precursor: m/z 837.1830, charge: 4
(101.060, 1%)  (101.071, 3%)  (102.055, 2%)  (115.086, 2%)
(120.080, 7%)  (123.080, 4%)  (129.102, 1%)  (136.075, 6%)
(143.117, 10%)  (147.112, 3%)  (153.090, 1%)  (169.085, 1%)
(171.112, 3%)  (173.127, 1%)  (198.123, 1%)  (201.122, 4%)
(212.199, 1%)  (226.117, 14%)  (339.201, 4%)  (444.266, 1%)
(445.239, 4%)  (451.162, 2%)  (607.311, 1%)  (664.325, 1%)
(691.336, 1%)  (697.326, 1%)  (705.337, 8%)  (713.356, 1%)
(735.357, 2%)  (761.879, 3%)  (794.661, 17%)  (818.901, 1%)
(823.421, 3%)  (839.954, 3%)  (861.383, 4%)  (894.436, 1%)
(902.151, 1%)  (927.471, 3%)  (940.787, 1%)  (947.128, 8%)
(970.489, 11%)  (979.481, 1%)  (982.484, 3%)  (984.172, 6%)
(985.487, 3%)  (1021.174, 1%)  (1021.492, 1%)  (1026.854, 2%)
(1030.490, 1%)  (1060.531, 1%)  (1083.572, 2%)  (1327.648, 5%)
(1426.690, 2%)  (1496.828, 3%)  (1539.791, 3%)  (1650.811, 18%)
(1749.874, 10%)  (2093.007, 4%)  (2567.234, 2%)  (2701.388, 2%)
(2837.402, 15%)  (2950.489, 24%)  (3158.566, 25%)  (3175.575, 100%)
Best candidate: GLPQLGTLGAGNHYAEIQVVDEIFNEYAAKK, strong, 90%
PTMs: none
Calculated monoisotopic mass: 3344.7041 Da
Precursor mass error: -0.4 ppm
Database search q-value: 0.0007
Precursor neutral mass: 3344.703 Da
Stretches of unproven order: G1-L2, T7-V20, D21-E22, N25-K30
Assignments:
ion	m/z
Q immonium	101.071
E immonium	102.055
F immonium	120.080
y1-H2O	129.102
Y immonium	136.075
a2	143.117
y1	147.112
b2	171.112
PQ-CO internal	198.123
PQ internal	226.117
LPQ internal	339.201
y11^2+	664.325
y12-NH3^2+	705.337
y14-NH3^2+	818.901
y7	823.421
y25^3+	927.471
y8	970.489
y27^3+	984.172
y28^3+	1026.854
y9	1083.572
y11	1327.648
y28^2+	1539.791
y15-NH3	1749.874
y26	2837.402
y27	2950.489
y29-NH3	3158.566
y29	3175.575

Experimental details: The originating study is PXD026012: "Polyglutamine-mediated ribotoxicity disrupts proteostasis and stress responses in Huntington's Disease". Organisms in this study: Homo sapiens and Mus musculus. The sample: method: HCD, Orbitrap MS/MS peak list (MaxQuant). Protease used: trypsin. Processing: isotope clusters collapsed and converted to charge 1; other peaks left as measured.